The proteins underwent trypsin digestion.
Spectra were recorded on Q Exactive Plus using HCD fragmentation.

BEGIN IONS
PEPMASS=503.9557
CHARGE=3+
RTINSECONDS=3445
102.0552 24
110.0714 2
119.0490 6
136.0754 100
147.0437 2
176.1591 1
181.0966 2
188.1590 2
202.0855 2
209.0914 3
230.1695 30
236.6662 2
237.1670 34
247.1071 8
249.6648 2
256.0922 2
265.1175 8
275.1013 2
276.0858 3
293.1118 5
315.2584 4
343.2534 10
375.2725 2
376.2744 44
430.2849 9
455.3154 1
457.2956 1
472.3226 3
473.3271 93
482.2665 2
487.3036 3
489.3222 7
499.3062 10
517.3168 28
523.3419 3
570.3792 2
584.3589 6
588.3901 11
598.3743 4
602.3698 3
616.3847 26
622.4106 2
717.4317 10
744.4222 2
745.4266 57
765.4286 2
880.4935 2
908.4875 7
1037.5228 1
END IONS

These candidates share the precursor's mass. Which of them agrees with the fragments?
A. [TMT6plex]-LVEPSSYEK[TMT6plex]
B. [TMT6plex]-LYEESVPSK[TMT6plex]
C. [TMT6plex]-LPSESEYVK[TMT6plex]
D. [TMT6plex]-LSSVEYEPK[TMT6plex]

[TMT6plex]-LSSVEYEPK[TMT6plex], labeled D. Matched b and y ions by option: 2 for A, 2 for B, 2 for C and 12 for D.

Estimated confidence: confident, 99%
Peaks accounted for: immonium E 102.0552 | immonium Y 136.0754 | whole tag 230.1695 | y2++ 237.1670 | int(EY-CO) 265.1175 | int(EY-H2O) 275.1013 | int(EY) 293.1118 | a1 315.2584 | b1 343.2534 | y1 376.2744 | b2 430.2849 | y2-H2O 455.3154 | y2 473.3271 | a3 489.3222 | b3-H2O 499.3062 | b3 517.3168 | y3-H2O 584.3589 | a4 588.3901 | b4-H2O 598.3743 | y3 602.3698 | b4 616.3847 | a5 717.4317 | b5 745.4266 | y4 765.4286 | a6 880.4935 | b6 908.4875 | b7 1037.5228